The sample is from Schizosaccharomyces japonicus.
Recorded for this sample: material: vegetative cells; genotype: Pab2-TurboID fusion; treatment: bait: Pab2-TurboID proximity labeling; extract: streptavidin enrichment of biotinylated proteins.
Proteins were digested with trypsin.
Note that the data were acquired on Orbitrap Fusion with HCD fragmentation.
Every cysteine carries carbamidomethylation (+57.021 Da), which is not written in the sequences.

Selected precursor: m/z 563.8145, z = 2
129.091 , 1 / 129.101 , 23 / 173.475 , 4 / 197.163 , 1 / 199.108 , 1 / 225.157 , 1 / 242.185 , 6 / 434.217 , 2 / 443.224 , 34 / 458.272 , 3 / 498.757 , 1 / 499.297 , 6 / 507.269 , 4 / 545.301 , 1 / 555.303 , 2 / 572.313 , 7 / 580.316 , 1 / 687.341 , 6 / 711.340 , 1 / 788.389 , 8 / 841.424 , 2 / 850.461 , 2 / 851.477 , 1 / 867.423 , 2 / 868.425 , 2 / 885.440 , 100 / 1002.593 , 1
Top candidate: LKPTDNPVSR (99%)
Mods: none
Calculated mass: 1125.6142 Da
Mass error: +0.2 ppm
Intensity explained: 78%
Cleavages seen: 6 of 9
Protein: Ubiquitin-protein ligase E3 RBBP6 family protein (mpe1, B6K0V3)
Species: Schizosaccharomyces japonicus
Neutral mass: 1125.614 Da
Assigned peaks: int. PT = 199.108; b2-NH3 = 225.157; b2 = 242.185; y8-H2O^2 = 434.217; y8^2 = 443.224; y4 = 458.272; y9-NH3^2 = 498.757; y9^2 = 507.269; y5 = 572.313; y6 = 687.341; y7 = 788.389; y8-H2O = 867.423; y8 = 885.440